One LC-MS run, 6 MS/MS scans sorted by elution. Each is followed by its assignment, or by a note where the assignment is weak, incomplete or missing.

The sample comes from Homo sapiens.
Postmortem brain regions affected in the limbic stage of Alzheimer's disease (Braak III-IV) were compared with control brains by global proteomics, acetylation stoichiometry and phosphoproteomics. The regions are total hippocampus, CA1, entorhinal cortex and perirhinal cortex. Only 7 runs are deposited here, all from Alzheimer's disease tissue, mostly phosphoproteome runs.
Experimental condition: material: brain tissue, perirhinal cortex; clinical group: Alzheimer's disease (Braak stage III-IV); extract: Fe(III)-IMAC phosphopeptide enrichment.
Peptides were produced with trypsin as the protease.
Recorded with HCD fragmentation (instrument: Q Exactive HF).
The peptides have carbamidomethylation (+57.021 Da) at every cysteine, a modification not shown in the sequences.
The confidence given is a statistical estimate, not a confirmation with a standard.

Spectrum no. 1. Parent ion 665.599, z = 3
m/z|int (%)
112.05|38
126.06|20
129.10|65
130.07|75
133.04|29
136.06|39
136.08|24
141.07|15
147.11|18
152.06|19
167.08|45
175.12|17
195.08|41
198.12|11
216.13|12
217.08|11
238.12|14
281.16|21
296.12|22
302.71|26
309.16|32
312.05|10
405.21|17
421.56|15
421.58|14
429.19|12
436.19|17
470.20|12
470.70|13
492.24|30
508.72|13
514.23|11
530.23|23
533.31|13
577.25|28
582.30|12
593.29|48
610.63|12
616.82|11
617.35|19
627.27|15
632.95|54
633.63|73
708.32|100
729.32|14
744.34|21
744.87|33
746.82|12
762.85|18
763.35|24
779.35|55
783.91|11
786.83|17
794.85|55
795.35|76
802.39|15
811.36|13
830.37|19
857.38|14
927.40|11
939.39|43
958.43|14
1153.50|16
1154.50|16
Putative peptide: KSPSSDS[+79.9663]WTCADTSTER
ID confidence: less likely
Could also be: KSPSS[+79.9663]DSWTCADTSTER, less likely; KSPS[+79.9663]SDSWTCADTSTER, less likely; KS[+79.9663]PSSDSWTCADTSTER, less likely
Labelled peaks (best match):
  133.04 imm C(cam)
  175.12 y1
  198.12 b2-H2O
  216.13 b2
  405.21 y3
  429.19 b8-H3PO4++
  470.20 y8++
  470.70 y8++ isotope
  492.24 y4
  593.29 y5
  708.32 y6
  779.35 y7
  857.38 b8-H3PO4
  939.39 y8
  958.43 b9-H3PO4

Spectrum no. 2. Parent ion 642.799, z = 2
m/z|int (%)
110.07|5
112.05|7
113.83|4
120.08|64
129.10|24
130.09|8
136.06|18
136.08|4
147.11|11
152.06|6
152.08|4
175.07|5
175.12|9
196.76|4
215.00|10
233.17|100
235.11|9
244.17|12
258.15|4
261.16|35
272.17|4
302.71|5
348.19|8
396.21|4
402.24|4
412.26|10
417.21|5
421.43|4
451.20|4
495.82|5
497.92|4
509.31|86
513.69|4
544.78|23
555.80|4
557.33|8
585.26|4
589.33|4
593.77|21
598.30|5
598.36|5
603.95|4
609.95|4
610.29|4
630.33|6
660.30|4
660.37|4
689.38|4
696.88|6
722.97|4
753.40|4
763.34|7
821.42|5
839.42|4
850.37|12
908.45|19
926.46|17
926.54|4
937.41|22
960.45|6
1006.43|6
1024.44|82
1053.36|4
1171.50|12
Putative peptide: LFSSSSS[+79.9663]PPPAK
ID confidence: more likely than not
Could also be: LFSSSS[+79.9663]SPPPAK, less likely
Labelled peaks (best match):
  120.08 imm F
  129.10 y1-H2O
  130.09 y1-NH3
  147.11 y1
  175.07 int(SS)
  233.17 a2
  235.11 int(FS)
  261.16 b2
  348.19 b3
  412.26 y4
  417.21 b4-H2O
  509.31 y5
  763.34 y7
  839.42 y9-H3PO4
  850.37 y8
  926.46 y10-H3PO4
  937.41 y9
  1006.43 y10-H2O
  1024.44 y10
  1171.50 y11

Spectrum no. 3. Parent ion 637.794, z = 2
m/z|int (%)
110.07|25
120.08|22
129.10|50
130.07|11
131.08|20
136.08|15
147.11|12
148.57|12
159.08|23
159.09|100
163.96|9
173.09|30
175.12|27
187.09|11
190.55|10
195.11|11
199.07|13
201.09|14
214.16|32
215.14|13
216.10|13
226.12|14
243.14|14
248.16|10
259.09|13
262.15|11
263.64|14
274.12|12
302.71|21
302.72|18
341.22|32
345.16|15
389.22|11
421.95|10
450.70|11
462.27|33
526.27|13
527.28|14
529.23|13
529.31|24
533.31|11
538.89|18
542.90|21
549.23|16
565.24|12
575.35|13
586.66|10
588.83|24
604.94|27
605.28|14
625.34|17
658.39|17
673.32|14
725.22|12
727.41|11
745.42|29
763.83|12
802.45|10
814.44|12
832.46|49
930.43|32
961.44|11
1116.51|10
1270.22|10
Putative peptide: SAWSST[+79.9663]LTVSR
ID confidence: more likely than not
Could also be: SAWSS[+79.9663]TLTVSR, less likely
Labelled peaks (best match):
  131.08 a2
  159.08 b2
  159.09 imm W
  175.12 y1
  262.15 y2
  345.16 b3
  462.27 y4
  575.35 y5
  658.39 y6-H3PO4
  745.42 y7-H3PO4
  832.46 y8-H3PO4
  930.43 y8
  1116.51 y9

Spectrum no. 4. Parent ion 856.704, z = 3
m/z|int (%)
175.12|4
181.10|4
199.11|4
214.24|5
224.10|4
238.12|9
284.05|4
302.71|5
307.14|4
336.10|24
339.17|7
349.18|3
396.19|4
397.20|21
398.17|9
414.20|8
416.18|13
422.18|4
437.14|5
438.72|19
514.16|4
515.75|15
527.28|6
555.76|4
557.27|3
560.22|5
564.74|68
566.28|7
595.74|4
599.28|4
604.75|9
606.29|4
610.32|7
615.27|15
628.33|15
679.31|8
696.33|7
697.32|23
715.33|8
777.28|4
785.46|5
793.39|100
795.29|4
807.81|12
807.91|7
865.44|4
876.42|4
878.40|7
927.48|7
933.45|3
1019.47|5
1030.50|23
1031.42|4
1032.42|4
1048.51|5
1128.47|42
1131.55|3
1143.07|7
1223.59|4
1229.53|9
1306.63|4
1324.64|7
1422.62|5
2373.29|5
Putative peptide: SGTST[+79.9663]PTTPGSTAITPGT[+79.9663]PPSYSSR
ID confidence: less likely
Could also be: SGTS[+79.9663]TPTTPGSTAITPGT[+79.9663]PPSYSSR, less likely; S[+79.9663]GTSTPTTPGSTAITPGT[+79.9663]PPSYSSR, less likely; SGT[+79.9663]STPTTPGSTAITPGT[+79.9663]PPSYSSR, less likely
Labelled peaks (best match):
  175.12 y1
  181.10 int(PT-H2O)
  199.11 int(PT)
  336.10 int(PGT[+79.9663])
  349.18 y3
  397.20 y7++
  414.20 int(PGSTA)
  416.18 b5-H3PO4
  437.14 int(TPGT[+79.9663])
  438.72 y8-H3PO4++
  514.16 b5
  515.75 y10-H3PO4++
  527.28 int(PGSTAI)
  564.74 y10++
  566.28 y11-H3PO4++
  599.28 y5
  615.27 y11++
  679.31 y6-NH3
  696.33 y6
  715.33 b8-H3PO4
  793.39 y7
  795.29 b8-H2O
  876.42 y8-H3PO4
  878.40 y17++
  933.45 y9-H3PO4
  1019.47 y20-NH3++
  1030.50 y10-H3PO4
  1031.42 y9
  1032.42 y9 isotope
  1128.47 y10
  1131.55 y11-H3PO4
  1229.53 y11
  1422.62 b15-H2O

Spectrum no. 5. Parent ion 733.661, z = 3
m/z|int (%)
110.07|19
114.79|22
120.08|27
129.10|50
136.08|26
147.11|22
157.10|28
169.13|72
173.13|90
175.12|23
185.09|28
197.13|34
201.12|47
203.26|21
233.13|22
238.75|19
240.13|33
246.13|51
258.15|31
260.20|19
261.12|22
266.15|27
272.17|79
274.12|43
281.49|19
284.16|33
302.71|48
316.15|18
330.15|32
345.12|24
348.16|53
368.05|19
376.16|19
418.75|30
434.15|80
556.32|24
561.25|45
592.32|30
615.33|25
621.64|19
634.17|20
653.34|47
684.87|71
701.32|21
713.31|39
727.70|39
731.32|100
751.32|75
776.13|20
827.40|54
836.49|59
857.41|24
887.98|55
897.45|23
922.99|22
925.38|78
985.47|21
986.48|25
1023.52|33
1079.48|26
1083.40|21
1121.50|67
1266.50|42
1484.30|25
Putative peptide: CICPSLPYSPVSSPQSS[+79.9663]PR
ID confidence: more likely than not
Could also be: CICPSLPYSPVSSPQS[+79.9663]SPR, less likely
Labelled peaks (best match):
  136.08 imm Y
  175.12 y1
  246.13 a2
  266.15 int(SPV-H2O)
  272.17 y2
  274.12 b2
  284.16 int(SPV)
  330.15 int(PYS-H2O)
  345.12 int(CPS)
  348.16 int(PYS)
  376.16 y6++
  434.15 b3
  561.25 y10++
  653.34 y6-H3PO4
  713.31 b6-H2O
  731.32 b6
  751.32 y6
  827.40 y8-H3PO4
  925.38 y8
  1023.52 y10-H3PO4
  1121.50 y10

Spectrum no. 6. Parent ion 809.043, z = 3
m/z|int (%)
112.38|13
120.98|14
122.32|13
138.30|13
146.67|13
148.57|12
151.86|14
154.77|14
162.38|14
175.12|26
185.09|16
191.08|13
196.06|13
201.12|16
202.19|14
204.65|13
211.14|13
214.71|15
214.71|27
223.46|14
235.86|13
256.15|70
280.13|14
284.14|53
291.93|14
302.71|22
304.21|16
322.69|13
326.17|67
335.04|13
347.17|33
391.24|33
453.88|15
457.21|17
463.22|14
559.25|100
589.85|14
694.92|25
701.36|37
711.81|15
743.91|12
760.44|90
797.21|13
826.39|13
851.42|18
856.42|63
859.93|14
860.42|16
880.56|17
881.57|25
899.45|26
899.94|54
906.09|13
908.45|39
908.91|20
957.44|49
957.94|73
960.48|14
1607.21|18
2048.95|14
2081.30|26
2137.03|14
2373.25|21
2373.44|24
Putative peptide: DLPWPPPVGQLDSS[+79.9663]PSLPDGDR
ID confidence: highly likely
Could also be: DLPWPPPVGQLDS[+79.9663]SPSLPDGDR, less likely
Labelled peaks (best match):
  175.12 y1
  201.12 a2
  280.13 y5++
  326.17 b3
  347.17 y3
  391.24 int(PPPV)
  463.22 y9-H3PO4++
  559.25 y5
  856.42 y8
  859.93 y17-H3PO4++
  860.42 y17-H3PO4++ isotope
  908.45 y18-H3PO4++
  908.91 y17++
  957.44 y18++
  957.94 y18++ isotope